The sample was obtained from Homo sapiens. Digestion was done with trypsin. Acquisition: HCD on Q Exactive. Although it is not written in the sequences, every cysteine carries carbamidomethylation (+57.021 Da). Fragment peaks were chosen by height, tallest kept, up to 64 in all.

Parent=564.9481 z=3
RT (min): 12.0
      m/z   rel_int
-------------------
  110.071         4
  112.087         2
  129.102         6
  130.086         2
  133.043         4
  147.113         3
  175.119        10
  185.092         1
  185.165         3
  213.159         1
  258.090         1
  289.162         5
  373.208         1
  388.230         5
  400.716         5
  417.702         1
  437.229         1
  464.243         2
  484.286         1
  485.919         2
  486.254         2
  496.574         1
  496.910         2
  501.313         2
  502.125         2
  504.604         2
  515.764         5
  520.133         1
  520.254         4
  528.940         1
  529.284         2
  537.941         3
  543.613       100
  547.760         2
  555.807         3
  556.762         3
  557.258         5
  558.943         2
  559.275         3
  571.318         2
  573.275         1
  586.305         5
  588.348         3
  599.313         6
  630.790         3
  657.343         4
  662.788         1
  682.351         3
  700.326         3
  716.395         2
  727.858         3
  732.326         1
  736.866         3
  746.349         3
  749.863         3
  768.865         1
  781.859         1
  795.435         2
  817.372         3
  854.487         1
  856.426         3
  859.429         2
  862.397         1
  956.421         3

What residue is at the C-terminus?
Residue: arginine (R).

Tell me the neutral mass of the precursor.
Result 1691.822 Da; calc: (m/z − 1.00728) × 3.

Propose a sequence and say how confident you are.
  IVRDDM[Oxidation]LCAGNTRR, probability 0.99

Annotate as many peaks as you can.
y1 175.119; y7²⁺ 417.702; y9²⁺ 547.760; y11²⁺ 662.788; b2 213.159; b4 484.286; b5 599.313; b6 746.349; b7 859.429; y4-NH3 529.284; y5-NH3 586.305; y6-NH3 657.343; y7-NH3 817.372; y9-CH4SO²⁺ 515.764; y11-CH4SO²⁺ 630.790; y12-NH3²⁺ 732.326; y13-NH3²⁺ 781.859; b6-CH4SO 682.351; b7-CH4SO 795.435; a2 185.165; a5 571.318; prec-CH4SO³⁺ 543.613; prec-H2O³⁺ 558.943; prec-NH3³⁺ 559.275; imm R-NH3 112.087; imm C(cam) 133.043

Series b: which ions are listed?
b2, b4, b5, b6 and b7.

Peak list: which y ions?
y1, y7, y9 and y11.